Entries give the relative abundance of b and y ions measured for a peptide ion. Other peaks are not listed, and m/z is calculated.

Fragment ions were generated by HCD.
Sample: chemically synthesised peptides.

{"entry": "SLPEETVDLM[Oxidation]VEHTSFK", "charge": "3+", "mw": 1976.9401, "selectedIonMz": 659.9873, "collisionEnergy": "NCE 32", "mz": [147.11,201.12,294.18,310.16,374.68,381.21,424.22,482.26,497.74,554.28,556.26,611.79,619.32,661.33,711.85,748.36,756.38,776.37,840.89,847.43,871.40,889.42,994.47,1107.55,1222.58,1321.65,1422.69,1551.74], "rel": [45,100,26,9,6,40,13,51,26,42,21,32,72,32,49,79,9,66,45,89,8,79,49,26,53,13,15,6], "ion": ["y1","b2","y2","y5(2+)","y6(2+)","y3","y7(2+)","y4","y8(2+)","y9(2+)","b5","y10(2+)","y5","y11(2+)","y12(2+)","y6","b7","y13(2+)","y14(2+)","y7","b8","y15(2+)","y8","y9","y10","y11","y12","y13"]}

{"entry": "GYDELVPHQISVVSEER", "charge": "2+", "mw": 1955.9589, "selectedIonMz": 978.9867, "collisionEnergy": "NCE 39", "mz": [175.12,221.09,304.16,336.12,465.16,520.24,578.25,619.30,718.37,805.41,918.49,1046.55,1183.61,1280.66,1379.73], "rel": [34,27,33,73,27,14,6,11,10,33,31,44,13,100,11], "ion": ["y1","b2","y2","b3","b4","y4","b5","y5","y6","y7","y8","y9","y10","y11","y12"]}

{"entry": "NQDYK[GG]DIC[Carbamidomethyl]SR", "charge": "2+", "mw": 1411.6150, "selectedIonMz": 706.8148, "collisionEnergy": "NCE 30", "mz": [175.12,243.11,262.15,358.14,422.18,446.72,521.20,528.25,535.27,585.76,649.79,650.29,763.34,878.36,892.43,991.45,1055.49,1170.52], "rel": [7,39,13,24,42,9,6,11,29,10,36,100,6,5,46,3,45,78], "ion": ["y1","b2","y2","b3","y3","y6(2+)","b4","y7(2+)","y4","y8(2+)","y9(2+)","y5","b5","b6","y6","b7","y7","y8"]}

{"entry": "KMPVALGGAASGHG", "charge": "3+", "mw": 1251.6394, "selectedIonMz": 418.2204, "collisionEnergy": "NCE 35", "mz": [213.10,214.60,250.12,260.14,270.12,320.70,349.21,357.15,357.20,399.20,428.19,456.26,499.23,527.30,556.25,613.27,640.39,697.41,726.35,754.43,797.39], "rel": [98,4,8,7,46,5,3,85,4,18,86,20,23,100,32,80,6,4,2,15,3], "ion": ["y2","y5(2+)","y6(2+)","b2","y3","b6(2+)","b7(2+)","y4","b3","y10(2+)","y5","b4","y6","b5","y7","y8","b6","b7","y9","b8","y10"]}

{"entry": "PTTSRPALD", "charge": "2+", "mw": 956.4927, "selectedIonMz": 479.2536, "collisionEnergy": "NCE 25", "mz": [134.04,199.11,247.13,300.16,356.19,412.73,415.22,430.73,543.29,571.32,658.35,711.38,759.40,824.46,860.45], "rel": [6,43,5,2,9,48,11,2,11,4,18,8,100,8,66], "ion": ["y1","b2","y2","b3","b7(2+)","b8(2+)","y4","y8(2+)","b5","y5","y6","b7","y7","b8","y8"]}

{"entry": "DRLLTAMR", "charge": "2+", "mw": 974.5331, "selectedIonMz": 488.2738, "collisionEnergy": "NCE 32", "mz": [175.12,272.14,306.16,377.20,430.76,478.24,498.30,591.33,599.35,670.39,704.41,801.43], "rel": [27,8,2,4,100,17,3,19,5,19,26,15], "ion": ["y1","b2","y2","y3","y7(2+)","y4","b4","y5","b5","b6","y6","b7"]}

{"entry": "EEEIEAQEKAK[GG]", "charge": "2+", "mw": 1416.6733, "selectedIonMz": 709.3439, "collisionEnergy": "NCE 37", "mz": [259.09,261.16,332.19,388.14,460.29,589.33,788.43,917.47], "rel": [100,62,56,73,72,89,99,60], "ion": ["b2","y1","y2","b3","y3","y4","y6","y7"]}